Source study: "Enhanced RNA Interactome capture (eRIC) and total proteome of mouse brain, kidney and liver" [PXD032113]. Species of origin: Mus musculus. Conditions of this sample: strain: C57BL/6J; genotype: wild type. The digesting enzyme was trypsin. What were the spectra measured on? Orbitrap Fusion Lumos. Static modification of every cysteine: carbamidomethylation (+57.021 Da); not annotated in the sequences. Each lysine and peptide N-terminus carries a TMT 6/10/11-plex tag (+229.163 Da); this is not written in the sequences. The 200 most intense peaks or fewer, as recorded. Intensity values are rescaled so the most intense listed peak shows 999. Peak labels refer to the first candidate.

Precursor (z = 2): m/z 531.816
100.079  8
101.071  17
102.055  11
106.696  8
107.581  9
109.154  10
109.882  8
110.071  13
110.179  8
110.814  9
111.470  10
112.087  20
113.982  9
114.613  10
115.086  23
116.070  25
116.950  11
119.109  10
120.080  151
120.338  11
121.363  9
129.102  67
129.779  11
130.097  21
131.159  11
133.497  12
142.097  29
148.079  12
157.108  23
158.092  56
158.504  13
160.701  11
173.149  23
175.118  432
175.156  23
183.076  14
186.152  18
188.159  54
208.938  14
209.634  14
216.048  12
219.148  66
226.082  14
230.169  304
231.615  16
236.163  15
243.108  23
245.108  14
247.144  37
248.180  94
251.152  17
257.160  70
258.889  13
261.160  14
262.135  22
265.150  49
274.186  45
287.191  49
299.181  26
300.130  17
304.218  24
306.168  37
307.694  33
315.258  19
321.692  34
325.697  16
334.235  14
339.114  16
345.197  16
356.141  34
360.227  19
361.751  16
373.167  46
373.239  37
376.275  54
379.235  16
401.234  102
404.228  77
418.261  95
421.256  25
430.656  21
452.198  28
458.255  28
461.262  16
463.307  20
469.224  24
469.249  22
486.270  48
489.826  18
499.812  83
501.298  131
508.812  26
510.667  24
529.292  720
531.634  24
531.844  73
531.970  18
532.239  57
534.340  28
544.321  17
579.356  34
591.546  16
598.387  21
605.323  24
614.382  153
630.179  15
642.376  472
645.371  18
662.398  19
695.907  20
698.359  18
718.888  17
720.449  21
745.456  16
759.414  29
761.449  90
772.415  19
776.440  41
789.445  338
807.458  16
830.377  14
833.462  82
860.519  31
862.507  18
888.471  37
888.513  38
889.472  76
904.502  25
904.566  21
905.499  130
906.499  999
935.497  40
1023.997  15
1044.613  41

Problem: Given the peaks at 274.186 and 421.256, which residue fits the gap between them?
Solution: The gap comes to 147.070. The residue that fits is phenylalanine (F), residue mass 147.068.

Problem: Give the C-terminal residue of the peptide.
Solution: Arginine, written R.

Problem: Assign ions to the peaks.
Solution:
ion	m/z
b3	529.292
b4	642.376
y1	175.118
b5	789.445
whole tag	230.169
a4	614.382
imm(F)	120.080
a3	501.298
b2	401.234
a5	761.449
y3-NH3	404.228
y2-NH3	257.160
internal-FV-CO	219.148
y1-NH3	158.092
b1	287.191
y2	274.186
y6	776.440
b6	888.513
a2	373.239
internal-FV	247.144
a6	860.519
y6-NH3	759.414
y4	534.340
y3	421.256
y1-H2O	157.108
internal-NQ	243.108
imm(R-NH3)	112.087
internal-IFV	360.227
y5	662.398
b5-NH3	772.415
y5-NH3	645.371
imm(Q)	101.071
internal-IF	261.160

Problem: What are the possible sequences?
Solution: GNQIFVR (very high, 99%)

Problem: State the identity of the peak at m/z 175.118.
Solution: That's y1 at m/z 175.118, in other words the last residue (R), charge 1+.

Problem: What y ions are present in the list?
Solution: y1, y2, y3, y4, y5 and y6.

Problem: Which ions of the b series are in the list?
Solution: b1, b2, b3, b4, b5 and b6.